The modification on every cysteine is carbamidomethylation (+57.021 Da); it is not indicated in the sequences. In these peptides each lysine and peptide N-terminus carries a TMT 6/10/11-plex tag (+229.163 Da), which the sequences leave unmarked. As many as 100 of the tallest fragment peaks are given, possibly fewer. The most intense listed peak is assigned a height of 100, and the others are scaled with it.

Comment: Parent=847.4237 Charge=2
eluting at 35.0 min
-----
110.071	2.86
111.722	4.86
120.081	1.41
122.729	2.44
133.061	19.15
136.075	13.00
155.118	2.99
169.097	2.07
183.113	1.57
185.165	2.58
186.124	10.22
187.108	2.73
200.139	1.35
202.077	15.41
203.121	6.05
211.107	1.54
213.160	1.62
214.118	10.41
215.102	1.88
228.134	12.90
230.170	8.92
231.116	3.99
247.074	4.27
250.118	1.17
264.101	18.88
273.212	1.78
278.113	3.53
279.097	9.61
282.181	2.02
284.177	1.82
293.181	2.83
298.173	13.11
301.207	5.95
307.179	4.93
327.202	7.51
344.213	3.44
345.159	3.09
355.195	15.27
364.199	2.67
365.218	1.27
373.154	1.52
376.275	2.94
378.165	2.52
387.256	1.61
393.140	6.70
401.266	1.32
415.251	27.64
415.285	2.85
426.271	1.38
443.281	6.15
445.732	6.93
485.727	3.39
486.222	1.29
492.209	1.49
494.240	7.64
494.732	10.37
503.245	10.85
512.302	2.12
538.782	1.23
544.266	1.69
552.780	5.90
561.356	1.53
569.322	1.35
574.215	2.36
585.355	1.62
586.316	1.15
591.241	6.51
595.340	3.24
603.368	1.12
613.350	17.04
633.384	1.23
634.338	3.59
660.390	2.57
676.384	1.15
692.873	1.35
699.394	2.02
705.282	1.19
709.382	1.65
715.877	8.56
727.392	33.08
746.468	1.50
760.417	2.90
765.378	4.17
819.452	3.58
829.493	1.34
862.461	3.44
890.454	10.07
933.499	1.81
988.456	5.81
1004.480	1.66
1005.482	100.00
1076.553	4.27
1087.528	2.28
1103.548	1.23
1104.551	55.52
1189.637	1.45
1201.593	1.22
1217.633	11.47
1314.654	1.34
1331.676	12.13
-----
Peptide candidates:
1. ANPTNYDVINVMN - 99%
Error: -0.9 ppm; Backbone bonds with an ion: 12 of 12
Peak labels: y1 = 133.061, y2 = 264.101, b1 = 301.207, b2 = 415.251, b3 = 512.302, b4 = 613.350, b5 = 727.392, b6 = 890.454, b7 = 1005.482, b8 = 1104.551, b9 = 1217.633, b10 = 1331.676, y2-NH3 = 247.074, y3-H2O = 345.159, b4-H2O = 595.340, b5-H2O = 709.382, b7-NH3 = 988.456, b8-NH3 = 1087.528, b10-NH3 = 1314.654, a1 = 273.212, a2 = 387.256, a4 = 585.355, a5 = 699.394, a6 = 862.461, a8 = 1076.553, a9 = 1189.637, internal VI-CO = 185.165, internal NV-CO = 186.124, internal DV-CO = 187.108, internal IN-CO = 200.139, internal VM-CO = 203.121, internal VI = 213.160, internal NV = 214.118, internal DV = 215.102, internal IN = 228.134, internal VM = 231.116, internal NY-CO = 250.118, internal NY = 278.113, internal YD = 279.097, internal VIN = 327.202, internal YDV = 378.165, internal NYD = 393.140, internal VINV = 426.271, internal NYDV = 492.209, internal PTNYD = 591.241, immonium Y = 136.075, intact tag = 230.170

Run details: The material is from Chryseobacterium sp. P567. The sample: strain: WX1; material: cells; time: 24 h; medium: doxycycline degradation medium. Cleaved with trypsin. Instrument: Orbitrap Exploris 480 (fragmentation by HCD).